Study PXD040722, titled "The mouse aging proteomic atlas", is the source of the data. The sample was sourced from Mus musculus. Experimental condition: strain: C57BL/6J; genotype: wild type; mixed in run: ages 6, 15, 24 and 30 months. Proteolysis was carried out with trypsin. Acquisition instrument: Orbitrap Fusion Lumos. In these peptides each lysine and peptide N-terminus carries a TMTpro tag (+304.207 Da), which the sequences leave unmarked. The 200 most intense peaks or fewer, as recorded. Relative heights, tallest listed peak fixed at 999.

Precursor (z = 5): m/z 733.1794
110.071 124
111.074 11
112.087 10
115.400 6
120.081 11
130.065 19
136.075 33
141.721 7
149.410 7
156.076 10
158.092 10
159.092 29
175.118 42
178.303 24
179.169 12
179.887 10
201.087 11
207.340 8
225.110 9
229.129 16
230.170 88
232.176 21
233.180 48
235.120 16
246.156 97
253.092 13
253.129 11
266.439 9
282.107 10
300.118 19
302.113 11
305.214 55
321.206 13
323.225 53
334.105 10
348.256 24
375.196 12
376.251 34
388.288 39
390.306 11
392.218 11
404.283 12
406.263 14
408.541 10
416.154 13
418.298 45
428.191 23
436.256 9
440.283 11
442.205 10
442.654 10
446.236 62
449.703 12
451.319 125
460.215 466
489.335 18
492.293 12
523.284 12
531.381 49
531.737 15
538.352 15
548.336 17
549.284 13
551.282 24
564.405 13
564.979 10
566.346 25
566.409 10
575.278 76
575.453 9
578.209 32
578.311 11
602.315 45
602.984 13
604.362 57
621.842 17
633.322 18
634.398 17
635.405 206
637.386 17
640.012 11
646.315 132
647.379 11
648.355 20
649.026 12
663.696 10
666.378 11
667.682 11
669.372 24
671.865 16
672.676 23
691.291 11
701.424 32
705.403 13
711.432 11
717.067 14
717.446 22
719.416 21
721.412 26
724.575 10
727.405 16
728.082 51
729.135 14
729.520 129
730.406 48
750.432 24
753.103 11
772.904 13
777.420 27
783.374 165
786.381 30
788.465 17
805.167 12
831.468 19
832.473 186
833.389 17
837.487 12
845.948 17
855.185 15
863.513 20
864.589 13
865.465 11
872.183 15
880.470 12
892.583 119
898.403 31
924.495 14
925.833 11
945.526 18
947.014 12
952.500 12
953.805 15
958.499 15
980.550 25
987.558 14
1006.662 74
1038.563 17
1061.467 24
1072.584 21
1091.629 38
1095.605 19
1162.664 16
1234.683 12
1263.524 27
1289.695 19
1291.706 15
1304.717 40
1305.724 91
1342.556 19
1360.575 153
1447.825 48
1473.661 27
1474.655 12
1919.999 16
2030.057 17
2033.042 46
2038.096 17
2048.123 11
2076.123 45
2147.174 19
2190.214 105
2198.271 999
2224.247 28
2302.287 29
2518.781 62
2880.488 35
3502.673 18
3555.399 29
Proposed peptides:
* MDKEETKDWILPSDYDHAEAEAR: almost certain
Modified residues: only the fixed ones
Chemical formula: C142[13C]21H252N34[15N]6O52S
Precursor mass error: +1.5 ppm
Bond coverage: 18 of 22
Protein's organism: Mus musculus
Peaks accounted for: 110.071: imm. H; 111.074: imm. H iso1; 112.087: imm. R-NH3; 136.075: imm. Y; 158.092: y1-NH3; 159.092: imm. W; 175.118: y1; 229.129: y2-NH3; 246.156: y2; 282.107: internal PSD-H2O; 300.118: internal PSD; 305.214: cleaved tag; 375.196: y3; 416.154: internal YDH; 436.256: b1; 446.236: y4; 449.703: y8^2+; 492.293: b3^2+; 523.284: a2; 551.282: b2; 575.278: y5; 578.209: internal PSDYD; 646.315: y6; 671.865: b6^2+; 730.406: b10^3+; 783.374: y7; 898.403: y8; 945.526: b8^2+; 1038.563: b9^2+; 1061.467: y9; 1095.605: b4-NH3; 1234.683: b13-H2O^2+; 1263.524: y11; 1342.556: y12-H2O; 1360.575: y12; 1473.661: y13; 1474.655: y13 iso1; 2048.123: a9; 2076.123: b9; 2302.287: b11